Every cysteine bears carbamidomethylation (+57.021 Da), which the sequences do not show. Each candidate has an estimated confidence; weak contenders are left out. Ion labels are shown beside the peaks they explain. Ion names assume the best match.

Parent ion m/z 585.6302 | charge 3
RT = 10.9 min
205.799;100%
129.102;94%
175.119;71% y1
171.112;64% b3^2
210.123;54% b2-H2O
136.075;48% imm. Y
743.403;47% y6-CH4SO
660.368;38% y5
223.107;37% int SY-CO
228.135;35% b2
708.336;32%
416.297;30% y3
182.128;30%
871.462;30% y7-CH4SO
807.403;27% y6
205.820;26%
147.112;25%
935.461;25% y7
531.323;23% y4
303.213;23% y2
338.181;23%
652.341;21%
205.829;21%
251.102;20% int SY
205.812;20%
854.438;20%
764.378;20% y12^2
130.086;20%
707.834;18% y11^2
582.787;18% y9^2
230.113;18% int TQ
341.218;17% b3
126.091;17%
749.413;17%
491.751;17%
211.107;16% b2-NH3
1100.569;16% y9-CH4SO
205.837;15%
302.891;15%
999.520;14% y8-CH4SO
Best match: [Acetyl]-GKLSYTQQM[Oxidation]EDLKR
Chance of being right: 55%
Other candidates: GK[Acetyl]LSYTQQM[Oxidation]EDLKR [45%]
Same sequence; the site is what is uncertain.
Protein: Myosin-6 (Myh6, Q02566)
Residues: 1306-1319
Species: Mus musculus
Neutral mass: 1753.869 Da

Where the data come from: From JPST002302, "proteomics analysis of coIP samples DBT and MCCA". Sample organism: Mus musculus. Sample details: treatment: IgG control pull-down. The proteins were cleaved with trypsin. Note that the data were acquired on Q Exactive with HCD fragmentation.